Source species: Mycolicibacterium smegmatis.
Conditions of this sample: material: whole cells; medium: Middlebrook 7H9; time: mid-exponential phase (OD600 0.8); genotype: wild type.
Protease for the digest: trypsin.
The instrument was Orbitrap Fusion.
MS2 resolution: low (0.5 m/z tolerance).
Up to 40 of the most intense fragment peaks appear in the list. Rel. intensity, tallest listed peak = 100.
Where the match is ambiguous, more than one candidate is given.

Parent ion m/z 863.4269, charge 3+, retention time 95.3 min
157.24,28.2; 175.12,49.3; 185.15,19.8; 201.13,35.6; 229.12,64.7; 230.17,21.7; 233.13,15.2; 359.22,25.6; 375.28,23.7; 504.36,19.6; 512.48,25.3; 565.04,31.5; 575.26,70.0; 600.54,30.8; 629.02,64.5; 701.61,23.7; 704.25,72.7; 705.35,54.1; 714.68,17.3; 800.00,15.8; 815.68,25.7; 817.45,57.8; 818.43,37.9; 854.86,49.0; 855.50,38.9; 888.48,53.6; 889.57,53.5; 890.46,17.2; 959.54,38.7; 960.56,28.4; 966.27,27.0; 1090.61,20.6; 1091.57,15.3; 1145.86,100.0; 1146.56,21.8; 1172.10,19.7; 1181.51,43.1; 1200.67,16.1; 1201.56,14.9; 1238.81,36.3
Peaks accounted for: 175.12 y1, 201.13 a2, 229.12 b2, 375.28 y3, 504.36 y4, 575.26 y5, 704.25 y6, 714.68 b13++, 815.68 b15++, 817.45 y7, 818.43 y7 isotope, 888.48 y8, 959.54 y9, 960.56 y9 isotope, 1090.61 y10, 1091.57 y10 isotope
Proposed peptide: IDAPYVRPGLDDDAMAALEAESLR [0.99]
Theoretical neutral mass: 2587.2588 Da
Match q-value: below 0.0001
Protein's organism: Mycolicibacterium smegmatis
Residues whose order the peaks leave open: I1-D2, A3-D13, S22-L23